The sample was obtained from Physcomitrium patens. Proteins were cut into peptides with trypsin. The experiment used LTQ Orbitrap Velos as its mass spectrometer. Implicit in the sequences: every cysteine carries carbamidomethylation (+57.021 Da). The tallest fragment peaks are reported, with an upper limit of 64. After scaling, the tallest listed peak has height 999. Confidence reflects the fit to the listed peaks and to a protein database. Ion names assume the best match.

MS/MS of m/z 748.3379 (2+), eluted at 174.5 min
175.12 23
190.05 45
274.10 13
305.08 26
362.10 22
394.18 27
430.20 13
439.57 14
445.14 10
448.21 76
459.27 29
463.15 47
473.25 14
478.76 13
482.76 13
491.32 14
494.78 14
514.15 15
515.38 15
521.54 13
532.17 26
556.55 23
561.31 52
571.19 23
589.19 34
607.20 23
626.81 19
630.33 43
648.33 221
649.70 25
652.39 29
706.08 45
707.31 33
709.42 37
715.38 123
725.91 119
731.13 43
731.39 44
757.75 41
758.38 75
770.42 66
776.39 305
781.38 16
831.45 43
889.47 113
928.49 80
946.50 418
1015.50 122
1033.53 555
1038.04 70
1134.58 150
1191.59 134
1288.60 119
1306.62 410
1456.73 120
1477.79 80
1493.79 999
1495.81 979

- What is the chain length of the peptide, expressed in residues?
  Its length is 14 residues.

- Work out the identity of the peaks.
  y1 at 175.12, y4 at 448.21, y5 at 561.31, y6 at 648.33, y7 at 776.39, y8 at 889.47, y9 at 946.50, y10 at 1033.53, y11 at 1134.58, y12 at 1191.59, y13 at 1306.62, b1 at 190.05, b2 at 305.08, b3 at 362.10, b4 at 463.15, b6 at 607.20, y4-H2O at 430.20, y7-H2O at 758.38, y9-H2O at 928.49, y13-H2O at 1288.60, b4-H2O at 445.14, b5-H2O at 532.17, b6-H2O at 589.19, internal DGT at 274.10

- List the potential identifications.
  [Acetyl]-M[Oxidation]DGTSGLQSLGSER
Assignment confidence: confident, 99%
Other candidates: nothing close

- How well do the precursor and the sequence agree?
  The m/z should be 748.3383 in theory, so the error is -0.5 ppm.

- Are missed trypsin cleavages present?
  No.